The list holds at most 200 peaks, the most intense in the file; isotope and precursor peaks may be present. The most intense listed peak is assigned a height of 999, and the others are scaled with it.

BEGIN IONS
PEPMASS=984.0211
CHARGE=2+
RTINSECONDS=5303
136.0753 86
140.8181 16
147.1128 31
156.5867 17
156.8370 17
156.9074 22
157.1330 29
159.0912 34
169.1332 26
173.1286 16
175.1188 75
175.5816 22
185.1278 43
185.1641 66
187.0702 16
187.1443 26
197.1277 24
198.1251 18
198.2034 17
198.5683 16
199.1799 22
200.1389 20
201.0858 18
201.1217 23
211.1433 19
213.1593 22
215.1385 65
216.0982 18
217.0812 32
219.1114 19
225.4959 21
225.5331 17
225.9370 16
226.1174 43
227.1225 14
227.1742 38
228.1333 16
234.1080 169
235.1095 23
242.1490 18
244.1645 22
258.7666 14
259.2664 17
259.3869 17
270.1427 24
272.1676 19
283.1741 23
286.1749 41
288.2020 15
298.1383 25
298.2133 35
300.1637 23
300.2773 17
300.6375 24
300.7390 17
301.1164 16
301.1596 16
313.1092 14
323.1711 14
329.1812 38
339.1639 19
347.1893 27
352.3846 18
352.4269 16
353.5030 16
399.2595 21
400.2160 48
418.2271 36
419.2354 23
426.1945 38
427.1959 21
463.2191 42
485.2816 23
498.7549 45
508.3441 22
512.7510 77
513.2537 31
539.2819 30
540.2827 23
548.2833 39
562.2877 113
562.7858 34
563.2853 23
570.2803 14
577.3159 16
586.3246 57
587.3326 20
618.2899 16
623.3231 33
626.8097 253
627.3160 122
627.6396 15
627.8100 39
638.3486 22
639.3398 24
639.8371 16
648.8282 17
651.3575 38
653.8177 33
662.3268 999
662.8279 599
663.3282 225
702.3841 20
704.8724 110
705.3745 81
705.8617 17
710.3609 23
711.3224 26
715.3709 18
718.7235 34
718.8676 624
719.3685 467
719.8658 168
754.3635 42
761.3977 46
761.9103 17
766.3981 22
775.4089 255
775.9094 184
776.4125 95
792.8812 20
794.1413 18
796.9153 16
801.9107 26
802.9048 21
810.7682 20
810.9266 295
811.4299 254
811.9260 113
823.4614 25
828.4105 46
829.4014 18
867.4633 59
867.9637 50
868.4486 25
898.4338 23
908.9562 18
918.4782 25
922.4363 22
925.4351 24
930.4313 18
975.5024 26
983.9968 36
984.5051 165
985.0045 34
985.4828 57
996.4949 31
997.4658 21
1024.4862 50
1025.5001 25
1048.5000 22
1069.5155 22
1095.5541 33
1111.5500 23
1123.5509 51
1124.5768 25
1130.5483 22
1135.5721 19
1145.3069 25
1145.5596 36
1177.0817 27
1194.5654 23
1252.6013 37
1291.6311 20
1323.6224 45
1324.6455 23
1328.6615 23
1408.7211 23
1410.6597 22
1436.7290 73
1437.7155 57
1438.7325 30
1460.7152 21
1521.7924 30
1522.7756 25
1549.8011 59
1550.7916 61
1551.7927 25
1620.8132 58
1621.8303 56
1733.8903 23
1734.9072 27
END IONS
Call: SLREHMGNVVEALIALTN (prob. 99%)
Explained intensity: 67%; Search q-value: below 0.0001; Protein: Huntingtin-interacting protein K (HYPK, Q9NX55); Organism: Homo sapiens; Measured neutral mass: 1966.028 Da
Peak identities: 157.1330 (int(AL-CO)) | 173.1286 (a2) | 185.1278 (int(AL)) | 187.1443 (int(LT-CO)) | 197.1277 (int(LT-H2O)) | 199.1799 (int(LI-CO)) | 201.0858 (int(EA)) | 201.1217 (b2) | 215.1385 (int(LT)) | 216.0982 (y2-H2O) | 217.0812 (y2-NH3) | 227.1742 (int(LI)) | 234.1080 (y2) | 235.1095 (y2 iso1) | 286.1749 (int(ALT)) | 298.2133 (int(ALI)) | 329.1812 (y3-H2O) | 347.1893 (y3) | 399.2595 (int(IALT)) | 400.2160 (y4-H2O) | 418.2271 (y4) | 512.7510 (b9 2+) | 513.2537 (b9 2+ iso1) | 562.2877 (b10 2+) | 562.7858 (b10 2+ iso1) | 563.2853 (b10 2+ iso2) | 618.2899 (b11-NH3 2+) | 623.3231 (b5) | 626.8097 (b11 2+) | 627.3160 (b11 2+ iso1) | 653.8177 (b12-NH3 2+) | 662.3268 (b12 2+) | 662.8279 (b12 2+ iso1) | 663.3282 (b12 2+ iso2) | 710.3609 (b13-NH3 2+) | 718.8676 (b13 2+) | 719.3685 (b13 2+ iso1) | 719.8658 (b13 2+ iso2) | 754.3635 (b6) | 766.3981 (b14-H2O 2+) | 775.4089 (b14 2+) | 775.9094 (b14 2+ iso1) | 776.4125 (b14 2+ iso2) | 796.9153 (y15-H2O 2+) | 801.9107 (b15-H2O 2+) | 810.9266 (b15 2+) | 811.4299 (b15 2+ iso1) | 811.9260 (b15 2+ iso2) | 867.4633 (b16 2+) | 867.9637 (b16 2+ iso1) | 925.4351 (b8) | 975.5024 (p-NH3 2+) | 996.4949 (a9) | 1024.4862 (b9) | 1123.5509 (b10) | 1252.6013 (b11) | 1323.6224 (b12) | 1408.7211 (a13) | 1436.7290 (b13) | 1549.8011 (b14) | 1550.7916 (b14 iso1) | 1551.7927 (b14 iso2) | 1620.8132 (b15) | 1621.8303 (b15 iso1)

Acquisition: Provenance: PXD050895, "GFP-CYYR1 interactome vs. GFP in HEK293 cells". Biological source: Homo sapiens. The study asks which proteins interact with the previously uncharacterised protein CYYR1. HEK293 cells were transfected with GFP-CYYR1 or GFP alone, and lysates were purified on GFP-Trap resin and compared by label-free quantitative proteomics, with five biological replicates per condition. Conditions of this sample: strain: HEK293; material: cell lysate; extract: GFP-Trap affinity pull-down. Proteins were proteolysed with trypsin. Instrument = Q Exactive HF-X; fragmentation = HCD.